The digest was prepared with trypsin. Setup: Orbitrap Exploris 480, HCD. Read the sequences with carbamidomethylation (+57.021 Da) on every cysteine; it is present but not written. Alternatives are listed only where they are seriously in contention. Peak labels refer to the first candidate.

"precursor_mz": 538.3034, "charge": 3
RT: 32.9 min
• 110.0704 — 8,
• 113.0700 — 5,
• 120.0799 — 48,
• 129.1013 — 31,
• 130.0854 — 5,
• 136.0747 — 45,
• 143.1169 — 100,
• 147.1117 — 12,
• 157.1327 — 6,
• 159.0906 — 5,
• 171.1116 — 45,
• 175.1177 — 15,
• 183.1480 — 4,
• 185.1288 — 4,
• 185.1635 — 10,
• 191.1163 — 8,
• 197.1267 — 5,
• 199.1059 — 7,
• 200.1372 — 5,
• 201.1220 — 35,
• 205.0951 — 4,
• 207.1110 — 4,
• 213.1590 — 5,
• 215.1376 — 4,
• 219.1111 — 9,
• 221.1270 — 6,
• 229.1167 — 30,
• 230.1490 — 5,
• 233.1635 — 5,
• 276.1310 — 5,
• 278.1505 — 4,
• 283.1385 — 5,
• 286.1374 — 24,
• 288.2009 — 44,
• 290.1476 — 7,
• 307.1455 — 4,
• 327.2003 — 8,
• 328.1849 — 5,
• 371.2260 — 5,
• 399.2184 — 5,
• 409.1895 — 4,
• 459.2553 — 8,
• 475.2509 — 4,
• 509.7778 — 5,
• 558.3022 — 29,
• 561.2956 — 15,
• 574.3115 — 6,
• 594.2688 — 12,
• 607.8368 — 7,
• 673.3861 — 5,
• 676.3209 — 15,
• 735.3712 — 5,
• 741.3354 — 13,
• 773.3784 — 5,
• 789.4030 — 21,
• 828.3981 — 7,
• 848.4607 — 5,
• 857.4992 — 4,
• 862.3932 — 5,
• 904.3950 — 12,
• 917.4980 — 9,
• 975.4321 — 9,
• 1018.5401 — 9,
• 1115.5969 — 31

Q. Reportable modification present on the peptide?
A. No, there is none to report.

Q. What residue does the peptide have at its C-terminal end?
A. Arginine, R.

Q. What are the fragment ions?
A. [(175.1177, "y1 +R"), (288.2009, "y2 +L"), (561.2956, "y5 +GTD"), (676.3209, "y6 +D"), (789.4030, "y7 +L"), (917.4980, "y8 +K"), (459.2553, "y8^2"), (1018.5401, "y9 +T"), (509.7778, "y9^2"), (1115.5969, "y10 +P"), (558.3022, "y10^2"), (607.8368, "y11^2 +V"), (171.1116, "b2 +AV"), (286.1374, "b3 +D"), (399.2184, "b4 +I"), (143.1169, "a2"), (371.2260, "a4"), (185.1635, "internal IV-28"), (197.1267, "internal VP"), (199.1059, "internal PT"), (201.1220, "internal DI-28"), (213.1590, "internal IV"), (229.1167, "internal DI"), (230.1490, "internal TK"), (327.2003, "internal PTK"), (328.1849, "internal VDI")]

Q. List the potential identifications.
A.
1. AVDIVPTKLDGTDLR (99%)
Probable second peptide in the scan: VAYFGQMMK (2+, m/z 537.76): y1 147.1117, y2 278.1505, y3 409.1895, y5 594.2688, y6 741.3354, y7 904.3950, y8 975.4321